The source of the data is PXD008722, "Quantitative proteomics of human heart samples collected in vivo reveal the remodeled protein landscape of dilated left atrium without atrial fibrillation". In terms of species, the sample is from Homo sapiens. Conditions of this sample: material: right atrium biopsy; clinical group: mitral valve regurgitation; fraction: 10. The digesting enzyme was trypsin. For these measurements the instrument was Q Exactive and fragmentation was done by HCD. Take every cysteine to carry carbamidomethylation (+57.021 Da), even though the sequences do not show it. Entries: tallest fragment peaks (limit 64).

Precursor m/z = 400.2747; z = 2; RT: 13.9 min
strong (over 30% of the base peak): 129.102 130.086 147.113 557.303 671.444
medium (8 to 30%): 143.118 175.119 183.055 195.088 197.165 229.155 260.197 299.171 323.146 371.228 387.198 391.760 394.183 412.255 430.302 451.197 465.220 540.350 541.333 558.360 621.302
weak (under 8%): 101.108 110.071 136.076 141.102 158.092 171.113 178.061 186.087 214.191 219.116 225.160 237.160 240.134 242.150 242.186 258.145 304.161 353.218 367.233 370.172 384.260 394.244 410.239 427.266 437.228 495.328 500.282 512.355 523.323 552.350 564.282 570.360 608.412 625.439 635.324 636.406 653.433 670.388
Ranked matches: {"KLQGLLK": "fairly high, 95%"}
Mods: none; Formula: C37H70N10O9; Calculated mass: 798.5327 Da; Intensity explained: 54%; Bond coverage: 6 of 6; Observed mass: 798.535 Da
Ions assigned: a1+ at 101.108; y1-H2O+ at 129.102; y1-NH3+ at 130.086; y1+ at 147.113; a2+ at 214.191; b2-NH3+ at 225.160; b2+ at 242.186; y2+ at 260.197; internal LQG at 299.171; b3-NH3+ at 353.218; p-NH3++ at 391.760; b4-NH3+ at 410.239; internal LQGL at 412.255; b4+ at 427.266; y4+ at 430.302; a5+ at 512.355; b5-NH3+ at 523.323; b5+ at 540.350; y5-NH3+ at 541.333; y5+ at 558.360; a6+ at 625.439; b6-NH3+ at 636.406; b6+ at 653.433; y6+ at 671.444